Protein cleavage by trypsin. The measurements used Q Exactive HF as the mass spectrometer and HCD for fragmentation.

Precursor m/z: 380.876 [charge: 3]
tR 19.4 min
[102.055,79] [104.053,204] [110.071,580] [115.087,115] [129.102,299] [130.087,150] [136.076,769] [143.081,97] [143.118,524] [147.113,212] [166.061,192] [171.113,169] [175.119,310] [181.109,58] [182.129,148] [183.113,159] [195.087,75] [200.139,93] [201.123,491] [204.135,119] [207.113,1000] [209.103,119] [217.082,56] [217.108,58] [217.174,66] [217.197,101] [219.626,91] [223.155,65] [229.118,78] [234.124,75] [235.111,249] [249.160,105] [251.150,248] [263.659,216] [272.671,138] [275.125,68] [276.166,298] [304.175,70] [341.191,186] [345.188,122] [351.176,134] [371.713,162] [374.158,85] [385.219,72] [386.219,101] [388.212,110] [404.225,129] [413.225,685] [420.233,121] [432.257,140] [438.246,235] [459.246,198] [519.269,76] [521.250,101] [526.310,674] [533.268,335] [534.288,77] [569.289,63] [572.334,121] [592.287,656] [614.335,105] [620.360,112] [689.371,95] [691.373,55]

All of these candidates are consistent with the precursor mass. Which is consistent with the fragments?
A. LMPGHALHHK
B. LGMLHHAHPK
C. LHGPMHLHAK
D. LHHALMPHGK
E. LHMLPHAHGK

D, i.e. LHHALMPHGK. The number of matched b and y ions is 2 for A, 3 for B, 2 for C, 10 for D and 4 for E.

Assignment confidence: 0.99
Peak labels: [(110.071, "immonium H"), (129.102, "y1-18"), (251.150, "b2"), (438.246, "y4"), (147.113, "y1"), (104.053, "immonium M"), (459.246, "b4"), (341.191, "y3"), (130.087, "y1-17"), (572.334, "b5"), (420.233, "y4-18"), (204.135, "y2"), (388.212, "b3"), (219.626, "y4(2+)"), (223.155, "a2"), (569.289, "y5")]